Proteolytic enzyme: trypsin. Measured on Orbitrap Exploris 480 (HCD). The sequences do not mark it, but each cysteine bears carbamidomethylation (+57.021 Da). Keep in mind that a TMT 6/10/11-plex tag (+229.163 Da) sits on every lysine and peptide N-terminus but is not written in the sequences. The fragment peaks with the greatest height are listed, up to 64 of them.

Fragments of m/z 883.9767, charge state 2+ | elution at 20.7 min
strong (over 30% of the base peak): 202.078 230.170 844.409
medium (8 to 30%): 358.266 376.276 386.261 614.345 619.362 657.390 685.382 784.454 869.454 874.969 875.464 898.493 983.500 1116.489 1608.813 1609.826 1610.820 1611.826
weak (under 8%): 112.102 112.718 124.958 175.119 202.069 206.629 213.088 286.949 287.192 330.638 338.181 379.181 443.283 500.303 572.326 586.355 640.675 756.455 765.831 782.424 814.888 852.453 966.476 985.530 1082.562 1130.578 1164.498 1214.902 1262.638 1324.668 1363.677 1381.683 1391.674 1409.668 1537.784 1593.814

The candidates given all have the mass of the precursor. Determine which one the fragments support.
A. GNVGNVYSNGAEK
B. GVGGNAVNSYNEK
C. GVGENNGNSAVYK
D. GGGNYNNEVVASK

It is B, GVGGNAVNSYNEK. A count of matched b and y ions gives 5 for A, 19 for B, 8 for C and 3 for D.

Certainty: 99%
Fragment matches: 230.170 [intact tag] | 287.192 [b1] | 358.266 [a2] | 376.276 [y1] | 386.261 [b2] | 443.283 [b3] | 500.303 [b4] | 586.355 [a5] | 614.345 [b5] | 619.362 [y3] | 657.390 [a6] | 685.382 [b6] | 756.455 [a7] | 782.424 [y4] | 784.454 [b7] | 869.454 [y5] | 874.969 [parent-H2O 2+] | 875.464 [parent-NH3 2+] | 898.493 [b8] | 966.476 [y6-NH3] | 983.500 [y6] | 985.530 [b9] | 1082.562 [y7] | 1130.578 [b10-H2O] | 1262.638 [b11] | 1324.668 [y10] | 1363.677 [y11-H2O] | 1381.683 [y11] | 1391.674 [b12]